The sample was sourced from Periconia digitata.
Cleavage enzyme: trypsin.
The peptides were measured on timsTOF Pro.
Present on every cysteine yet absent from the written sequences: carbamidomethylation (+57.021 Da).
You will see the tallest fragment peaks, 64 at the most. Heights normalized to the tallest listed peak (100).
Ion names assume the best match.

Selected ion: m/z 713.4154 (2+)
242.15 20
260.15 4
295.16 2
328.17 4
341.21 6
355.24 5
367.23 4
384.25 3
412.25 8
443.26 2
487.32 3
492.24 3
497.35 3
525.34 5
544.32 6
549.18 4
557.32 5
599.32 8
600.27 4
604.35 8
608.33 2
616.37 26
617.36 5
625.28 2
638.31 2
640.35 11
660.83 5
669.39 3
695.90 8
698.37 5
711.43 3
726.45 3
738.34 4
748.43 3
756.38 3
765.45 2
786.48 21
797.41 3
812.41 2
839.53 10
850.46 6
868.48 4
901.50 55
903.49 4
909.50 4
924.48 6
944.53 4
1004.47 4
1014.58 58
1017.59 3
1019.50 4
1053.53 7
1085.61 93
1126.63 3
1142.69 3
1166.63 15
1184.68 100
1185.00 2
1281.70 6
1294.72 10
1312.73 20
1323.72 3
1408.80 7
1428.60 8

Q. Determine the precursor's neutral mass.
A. 1424.816 Da, i.e. (m/z − 1.00728) × 2.

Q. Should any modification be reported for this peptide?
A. The answer is no.

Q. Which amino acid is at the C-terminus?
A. The residue is lysine (K).

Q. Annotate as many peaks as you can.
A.
487.32 y4
616.37 y5
786.48 y7
901.50 y8
1014.58 y9
1085.61 y10
1184.68 y11
1312.73 y12
242.15 b2
341.21 b3
412.25 b4
525.34 b5
1166.63 b11
711.43 y6-18
1294.72 y12-18

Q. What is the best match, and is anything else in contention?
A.
  IQVALDGLENILK (prob. 99%)